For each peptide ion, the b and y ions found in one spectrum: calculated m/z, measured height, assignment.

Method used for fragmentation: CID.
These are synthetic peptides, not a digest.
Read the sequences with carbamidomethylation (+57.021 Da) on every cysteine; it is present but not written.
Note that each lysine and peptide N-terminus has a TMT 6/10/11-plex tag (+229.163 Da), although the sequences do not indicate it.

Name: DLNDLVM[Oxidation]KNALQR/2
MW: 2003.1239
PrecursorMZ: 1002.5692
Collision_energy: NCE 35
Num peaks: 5
659.397 25 y9++
687.351 75 b4+
830.474 100 y12++
899.504 12 b6+
1317.787 38 y9+

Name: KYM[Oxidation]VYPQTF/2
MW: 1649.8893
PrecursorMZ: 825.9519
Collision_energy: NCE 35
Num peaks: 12
492.245 39 y4+
498.801 10 b4++
580.333 55 b5++
587.428 6 b1+
628.859 6 b6++
655.309 13 y5+
692.889 42 b7++
743.412 32 b8++
750.491 3 b2+
897.527 6 b3+
996.595 23 b4+
1159.659 100 b5+

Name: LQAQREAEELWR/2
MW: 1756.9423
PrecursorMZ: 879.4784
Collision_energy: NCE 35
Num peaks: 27
343.254 6 b1+
361.198 3 y2+
471.313 4 b2+
474.282 24 y3+
478.280 1 b6++
542.350 4 b3+
578.320 4 b8++
603.325 36 y4+
608.807 1 y9++
642.841 8 b9++
644.326 3 y10++
670.409 4 b4+
699.383 19 b10++
708.355 4 y11++
732.367 7 y5+
792.423 21 b11++
803.405 24 y6+
826.510 100 b5+
932.447 7 y7+
955.552 12 b6+
1026.589 3 b7+
1088.548 3 y8+
1155.632 42 b8+
1284.675 33 b9+
1397.759 6 b10+
1415.703 3 y11+
1583.838 28 b11+

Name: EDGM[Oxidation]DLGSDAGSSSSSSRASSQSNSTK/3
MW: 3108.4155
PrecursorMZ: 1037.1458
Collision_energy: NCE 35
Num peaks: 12
474.240 17 b2+
793.324 14 b5+
865.429 3 y15++
937.456 7 y17++
963.429 7 b7+
972.975 100 y18++
986.424 3 b18++
1102.515 14 y21++
1138.590 3 y9+
1159.057 62 y22++
1165.488 14 b9+
1318.599 17 y25++

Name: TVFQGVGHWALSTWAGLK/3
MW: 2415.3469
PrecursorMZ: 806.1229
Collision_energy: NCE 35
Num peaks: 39
273.694 1 y3++
331.218 3 b1+
376.276 29 y1+
402.252 1 y5++
430.286 4 b2+
452.776 1 y6++
489.360 16 y2+
528.295 32 b8++
546.381 64 y3+
577.355 4 b3+
588.353 2 y9++
617.418 48 y4+
621.335 39 b9++
656.854 100 b10++
681.393 5 y10++
705.413 8 b4+
713.396 83 b11++
749.922 10 y11++
756.912 68 b12++
762.435 14 b5+
778.433 17 y12++
856.478 7 y14++
861.503 14 b6+
900.475 16 b14++
904.545 27 y6+
918.525 13 b7+
920.507 3 y15++
935.994 66 b15++
964.504 23 b16++
991.577 34 y7+
994.041 3 y16++
1021.047 19 b17++
1043.575 3 y17++
1055.583 15 b8+
1104.661 15 y8+
1175.699 16 y9+
1241.663 1 b9+
1312.700 2 b10+
1361.778 4 y10+

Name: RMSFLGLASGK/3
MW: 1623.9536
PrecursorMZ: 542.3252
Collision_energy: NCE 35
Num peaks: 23
260.668 4 y3++
302.676 1 b3++
376.210 2 b4++
376.276 19 y1+
386.271 1 b1+
432.752 11 b5++
433.297 62 y2+
461.263 30 b6++
517.805 96 b7++
520.329 100 y3+
553.323 84 b8++
554.832 4 y9++
591.366 60 y4+
596.839 32 b9++
625.350 7 b10++
704.450 5 y5+
751.412 3 b4+
761.472 10 y6+
864.496 7 b5+
874.556 1 y7+
921.518 14 b6+
1034.602 8 b7+
1105.639 2 b8+

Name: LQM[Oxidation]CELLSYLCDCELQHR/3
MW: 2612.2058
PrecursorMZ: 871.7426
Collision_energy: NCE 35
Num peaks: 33
312.178 12 y2+
343.254 8 b1+
421.701 27 y6++
440.236 23 y3+
471.313 15 b2+
479.214 15 y7++
553.320 27 y4+
559.229 19 y8++
615.771 19 y9++
618.348 23 b3+
682.363 15 y5+
697.303 23 y10++
740.819 23 y11++
778.379 8 b4+
797.361 23 y12++
842.394 35 y6+
853.903 31 y13++
907.422 54 b5+
957.421 58 y7+
1020.506 58 b6+
1071.957 8 y16++
1117.451 100 y8+
1133.590 42 b7+
1135.987 8 y17++
1220.054 15 b17++
1220.622 38 b8+
1230.535 54 y9+
1383.685 12 b9+
1393.599 19 y10+
1480.631 23 y11+
1496.769 15 b10+
1593.715 4 y12+
1771.827 8 b12+